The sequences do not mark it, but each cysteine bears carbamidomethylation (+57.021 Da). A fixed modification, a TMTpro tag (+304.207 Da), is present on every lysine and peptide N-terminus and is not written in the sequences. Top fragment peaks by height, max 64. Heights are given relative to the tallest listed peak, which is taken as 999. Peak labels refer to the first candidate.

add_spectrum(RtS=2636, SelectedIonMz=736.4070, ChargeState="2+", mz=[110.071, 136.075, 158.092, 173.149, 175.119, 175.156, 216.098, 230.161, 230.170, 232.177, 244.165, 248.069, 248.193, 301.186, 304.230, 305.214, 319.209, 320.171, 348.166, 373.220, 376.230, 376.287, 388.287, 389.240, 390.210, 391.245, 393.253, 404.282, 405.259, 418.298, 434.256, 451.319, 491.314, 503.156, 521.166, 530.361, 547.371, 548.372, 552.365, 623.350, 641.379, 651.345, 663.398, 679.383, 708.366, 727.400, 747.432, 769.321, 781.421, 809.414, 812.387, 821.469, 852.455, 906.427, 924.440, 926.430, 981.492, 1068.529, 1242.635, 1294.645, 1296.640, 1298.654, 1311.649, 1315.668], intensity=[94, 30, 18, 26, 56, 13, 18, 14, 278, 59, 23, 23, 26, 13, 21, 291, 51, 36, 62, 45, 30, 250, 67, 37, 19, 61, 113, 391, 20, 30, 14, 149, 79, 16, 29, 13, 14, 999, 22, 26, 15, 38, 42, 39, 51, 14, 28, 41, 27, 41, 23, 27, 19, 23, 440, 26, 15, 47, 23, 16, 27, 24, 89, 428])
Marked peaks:
  248.07 internal SC
  305.21 intact tag
  376.29 a(1)
  404.28 b(1)
  451.32 y(1)
  491.31 b(2)
  530.36 y(2)-18
  548.37 y(2)
  623.35 a(3)
  651.35 b(3)
  663.40 y(3)
  708.37 b(4)
  727.40 prec-18^2
  781.42 a(5)
  809.41 b(5)
  821.47 y(5)
  906.43 b(6)-18
  924.44 b(6)
  981.49 y(6)
  1068.53 y(7)
Possible identities: {"VSCGTDPK": "high, 99%"}
Modifications: only the fixed ones
Molecular formula: C50[13C]14H108N12[15N]4O20S
Calculated mass: 1470.7998 Da
Mass error: -0.2 ppm
Backbone bonds with an ion: 7 of 7
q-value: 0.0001
Protein's organism: Mus musculus
Residues whose order the peaks leave open: none

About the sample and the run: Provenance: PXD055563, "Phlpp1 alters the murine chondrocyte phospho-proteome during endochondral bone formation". Species of origin: Mus musculus. Sample details: material: chondrocytes; extract: total protein (unenriched); fraction: 04. Protein cleavage by trypsin. MS used: Orbitrap Fusion Lumos.